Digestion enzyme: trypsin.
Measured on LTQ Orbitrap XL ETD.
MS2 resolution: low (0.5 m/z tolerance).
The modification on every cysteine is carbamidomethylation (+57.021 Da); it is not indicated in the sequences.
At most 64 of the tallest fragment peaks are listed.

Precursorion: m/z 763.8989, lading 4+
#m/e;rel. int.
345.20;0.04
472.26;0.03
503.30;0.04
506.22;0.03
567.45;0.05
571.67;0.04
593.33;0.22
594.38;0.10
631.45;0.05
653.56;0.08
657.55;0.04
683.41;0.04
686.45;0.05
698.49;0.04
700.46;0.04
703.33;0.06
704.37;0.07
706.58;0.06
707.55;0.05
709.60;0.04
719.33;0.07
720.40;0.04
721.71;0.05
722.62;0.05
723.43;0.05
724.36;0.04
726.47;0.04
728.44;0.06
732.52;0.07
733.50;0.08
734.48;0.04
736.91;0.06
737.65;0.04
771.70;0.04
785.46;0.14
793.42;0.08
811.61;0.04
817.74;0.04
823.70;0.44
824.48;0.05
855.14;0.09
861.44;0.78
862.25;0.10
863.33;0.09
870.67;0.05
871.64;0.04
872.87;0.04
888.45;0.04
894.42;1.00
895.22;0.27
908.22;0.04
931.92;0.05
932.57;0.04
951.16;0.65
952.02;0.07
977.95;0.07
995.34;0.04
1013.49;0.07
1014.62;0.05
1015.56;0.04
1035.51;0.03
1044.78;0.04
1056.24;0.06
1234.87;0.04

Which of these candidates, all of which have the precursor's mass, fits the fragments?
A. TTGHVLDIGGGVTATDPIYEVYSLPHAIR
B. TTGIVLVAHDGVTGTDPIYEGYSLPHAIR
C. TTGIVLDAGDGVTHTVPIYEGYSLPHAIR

Choice C, TTGIVLDAGDGVTHTVPIYEGYSLPHAIR. Totals of matched b and y ions: 8 for A, 18 for B and 21 for C.

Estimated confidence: very high, 99%
Annotated peaks: b5 = 472.26, y5 = 593.33, y5 isotope = 594.38, b7 = 700.46, y22+++ = 785.46, y7 = 793.42, y23+++ = 823.70, y24-H2O+++ = 855.14, y24+++ = 861.44, y25+++ = 894.42, y27+++ = 951.16, y9 = 1013.49, y9 isotope = 1014.62